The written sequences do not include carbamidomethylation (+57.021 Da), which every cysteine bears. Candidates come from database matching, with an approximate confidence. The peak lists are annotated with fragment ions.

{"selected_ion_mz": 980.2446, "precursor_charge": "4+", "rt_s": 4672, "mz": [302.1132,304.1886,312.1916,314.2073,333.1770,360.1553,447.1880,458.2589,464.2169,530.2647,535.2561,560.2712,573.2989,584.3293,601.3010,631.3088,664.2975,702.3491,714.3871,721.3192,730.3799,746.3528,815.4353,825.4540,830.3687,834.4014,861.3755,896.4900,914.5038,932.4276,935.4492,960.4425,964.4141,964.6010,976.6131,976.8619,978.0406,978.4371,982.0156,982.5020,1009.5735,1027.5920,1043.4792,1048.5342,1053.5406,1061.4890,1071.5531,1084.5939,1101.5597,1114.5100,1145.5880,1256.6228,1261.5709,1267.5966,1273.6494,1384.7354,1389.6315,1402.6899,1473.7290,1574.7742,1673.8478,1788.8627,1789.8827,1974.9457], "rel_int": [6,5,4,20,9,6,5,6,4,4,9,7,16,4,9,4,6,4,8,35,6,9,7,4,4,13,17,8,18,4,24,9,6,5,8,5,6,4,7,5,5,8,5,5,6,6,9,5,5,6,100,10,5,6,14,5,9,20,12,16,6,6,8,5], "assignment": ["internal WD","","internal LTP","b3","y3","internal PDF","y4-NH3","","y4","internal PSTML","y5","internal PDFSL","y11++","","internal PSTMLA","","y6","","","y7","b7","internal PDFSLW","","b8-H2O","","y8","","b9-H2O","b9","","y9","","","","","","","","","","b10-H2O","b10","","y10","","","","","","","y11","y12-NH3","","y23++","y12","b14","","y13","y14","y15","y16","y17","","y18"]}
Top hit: VLTPSTMLALGTQAPDFSLWDVTAEQPLTLGEAMGEK (99%)
Mods: none
Elemental formula: C174H277N41O57S2
Error: +0.4 ppm
Bonds covered: 21 of 36
Protein match: Sll1289 protein (sll1289, P73178)
Protein's organism: Synechocystis sp.
Measured neutral mass: 3916.949 Da
Order not fixed by the main ion series: V1-T3, P4-M7, L8-A9, G11-A14, P15-L19, G35-K37

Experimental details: Origin (species): Synechocystis sp. PCC 6803 substr. GT-I. Sample conditions: strain: PCC 6803 substrain GT-I; material: cells; medium: BG-11; setting: turbidostat photobioreactor, artificial day-night light regime, 7% CO2. Protease: trypsin. Tandem mass spectra were obtained on Q Exactive HF by means of HCD fragmentation.